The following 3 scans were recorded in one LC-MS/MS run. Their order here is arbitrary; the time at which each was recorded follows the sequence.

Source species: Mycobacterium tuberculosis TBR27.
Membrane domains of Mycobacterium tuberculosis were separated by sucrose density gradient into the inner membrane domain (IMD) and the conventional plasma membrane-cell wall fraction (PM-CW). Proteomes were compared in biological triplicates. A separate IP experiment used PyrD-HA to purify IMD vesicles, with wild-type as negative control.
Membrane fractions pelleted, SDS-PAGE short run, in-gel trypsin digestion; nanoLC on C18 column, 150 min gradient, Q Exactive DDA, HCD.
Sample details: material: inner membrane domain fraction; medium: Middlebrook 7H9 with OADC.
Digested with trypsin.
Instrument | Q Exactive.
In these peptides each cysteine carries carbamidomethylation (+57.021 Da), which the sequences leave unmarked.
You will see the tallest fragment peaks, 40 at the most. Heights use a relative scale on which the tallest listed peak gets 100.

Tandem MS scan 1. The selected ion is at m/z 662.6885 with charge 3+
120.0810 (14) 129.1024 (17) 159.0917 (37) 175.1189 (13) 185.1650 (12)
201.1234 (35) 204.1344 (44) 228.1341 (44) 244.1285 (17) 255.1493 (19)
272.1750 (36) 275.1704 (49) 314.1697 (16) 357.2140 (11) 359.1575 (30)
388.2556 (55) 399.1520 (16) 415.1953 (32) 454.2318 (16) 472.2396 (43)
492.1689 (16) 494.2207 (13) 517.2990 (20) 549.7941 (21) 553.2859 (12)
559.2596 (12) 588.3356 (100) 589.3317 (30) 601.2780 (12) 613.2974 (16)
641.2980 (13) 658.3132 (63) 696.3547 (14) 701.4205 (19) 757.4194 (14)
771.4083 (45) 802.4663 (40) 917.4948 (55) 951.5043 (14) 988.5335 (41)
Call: WLDSGVIVQADTLAELAGK
Certainty: confident, 99%
Peaks accounted for:
120.0810 (14)[unknown] 129.1024 (17)[y1-H2O] 159.0917 (37)[imm(W)] 175.1189 (13)[unknown] 185.1650 (12)[unknown]
201.1234 (35)[unknown] 204.1344 (44)[y2] 228.1341 (44)[internal-VQ] 244.1285 (17)[internal-SGV] 255.1493 (19)[unknown]
272.1750 (36)[a2] 275.1704 (49)[y3] 314.1697 (16)[internal-LAE] 357.2140 (11)[internal-SGVI] 359.1575 (30)[internal-DSGV]
388.2556 (55)[y4] 399.1520 (16)[unknown] 415.1953 (32)[b3] 454.2318 (16)[unknown] 472.2396 (43)[unknown]
492.1689 (16)[unknown] 494.2207 (13)[unknown] 517.2990 (20)[y5] 549.7941 (21)[y11-H2O++] 553.2859 (12)[unknown]
559.2596 (12)[unknown] 588.3356 (100)[y6] 589.3317 (30)[y6 13C] 601.2780 (12)[unknown] 613.2974 (16)[unknown]
641.2980 (13)[unknown] 658.3132 (63)[b6] 696.3547 (14)[unknown] 701.4205 (19)[y7] 757.4194 (14)[unknown]
771.4083 (45)[b7] 802.4663 (40)[y8] 917.4948 (55)[y9] 951.5043 (14)[unknown] 988.5335 (41)[y10]
RT: 80.8 min

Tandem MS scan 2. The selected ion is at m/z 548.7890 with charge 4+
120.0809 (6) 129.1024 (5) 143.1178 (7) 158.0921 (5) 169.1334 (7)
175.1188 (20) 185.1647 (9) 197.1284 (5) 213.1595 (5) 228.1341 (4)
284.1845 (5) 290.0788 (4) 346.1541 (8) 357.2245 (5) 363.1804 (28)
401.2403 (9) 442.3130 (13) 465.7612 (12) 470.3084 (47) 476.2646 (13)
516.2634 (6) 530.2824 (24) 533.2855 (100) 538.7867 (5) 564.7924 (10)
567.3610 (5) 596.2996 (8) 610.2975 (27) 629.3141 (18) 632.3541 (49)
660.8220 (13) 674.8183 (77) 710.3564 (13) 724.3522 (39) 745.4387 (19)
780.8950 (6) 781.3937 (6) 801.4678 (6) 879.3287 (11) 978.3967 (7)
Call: RISIPPHEECEVLVGLGMR
Certainty: confident, 99%
Peaks accounted for:
120.0809 (6)[unknown] 129.1024 (5)[unknown] 143.1178 (7)[unknown] 158.0921 (5)[y1-NH3] 169.1334 (7)[unknown]
175.1188 (20)[y1] 185.1647 (9)[internal-VL-CO] 197.1284 (5)[unknown] 213.1595 (5)[internal-VL] 228.1341 (4)[internal-GLG]
284.1845 (5)[b5++] 290.0788 (4)[internal-EC] 346.1541 (8)[y3-NH3] 357.2245 (5)[b3] 363.1804 (28)[y3]
401.2403 (9)[b7++] 442.3130 (13)[a4] 465.7612 (12)[b8++] 470.3084 (47)[b4] 476.2646 (13)[y4]
516.2634 (6)[y5-NH3] 530.2824 (24)[b9++] 533.2855 (100)[y5] 538.7867 (5)[unknown] 564.7924 (10)[unknown]
567.3610 (5)[b5] 596.2996 (8)[unknown] 610.2975 (27)[b10++] 629.3141 (18)[unknown] 632.3541 (49)[y6]
660.8220 (13)[unknown] 674.8183 (77)[b11++] 710.3564 (13)[unknown] 724.3522 (39)[b12++] 745.4387 (19)[y7]
780.8950 (6)[b13++] 781.3937 (6)[b13++ 13C] 801.4678 (6)[b7] 879.3287 (11)[unknown] 978.3967 (7)[unknown]
RT: 58.0 min

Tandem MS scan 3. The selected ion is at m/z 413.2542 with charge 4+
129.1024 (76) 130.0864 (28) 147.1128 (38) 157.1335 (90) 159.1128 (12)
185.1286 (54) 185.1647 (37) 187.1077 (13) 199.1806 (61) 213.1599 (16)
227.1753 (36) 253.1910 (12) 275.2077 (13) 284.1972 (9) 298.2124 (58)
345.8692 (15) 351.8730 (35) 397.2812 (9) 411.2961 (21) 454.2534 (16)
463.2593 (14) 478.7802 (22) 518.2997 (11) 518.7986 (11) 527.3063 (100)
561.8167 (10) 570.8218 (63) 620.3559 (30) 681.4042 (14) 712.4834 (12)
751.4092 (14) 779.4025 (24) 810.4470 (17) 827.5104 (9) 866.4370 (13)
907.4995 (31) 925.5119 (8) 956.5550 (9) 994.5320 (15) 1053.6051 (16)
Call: ALILVSPEDRPALKK
Certainty: confident, 99%
Peaks accounted for:
129.1024 (76)[y1-H2O] 130.0864 (28)[y1-NH3] 147.1128 (38)[y1] 157.1335 (90)[a2] 159.1128 (12)[internal-VS-CO]
185.1286 (54)[b2] 185.1647 (37)[internal-LV-CO] 187.1077 (13)[internal-VS] 199.1806 (61)[internal-LI-CO] 213.1599 (16)[internal-LV]
227.1753 (36)[internal-LI] 253.1910 (12)[unknown] 275.2077 (13)[y2] 284.1972 (9)[unknown] 298.2124 (58)[b3]
345.8692 (15)[unknown] 351.8730 (35)[y9+++] 397.2812 (9)[unknown] 411.2961 (21)[b4] 454.2534 (16)[unknown]
463.2593 (14)[unknown] 478.7802 (22)[y8++] 518.2997 (11)[y9-H2O++] 518.7986 (11)[y9-H2O++ 13C] 527.3063 (100)[y9++]
561.8167 (10)[y10-H2O++] 570.8218 (63)[y10++] 620.3559 (30)[y11++] 681.4042 (14)[unknown] 712.4834 (12)[y6]
751.4092 (14)[unknown] 779.4025 (24)[unknown] 810.4470 (17)[unknown] 827.5104 (9)[y7] 866.4370 (13)[unknown]
907.4995 (31)[unknown] 925.5119 (8)[unknown] 956.5550 (9)[y8] 994.5320 (15)[unknown] 1053.6051 (16)[y9]
RT: 44.6 min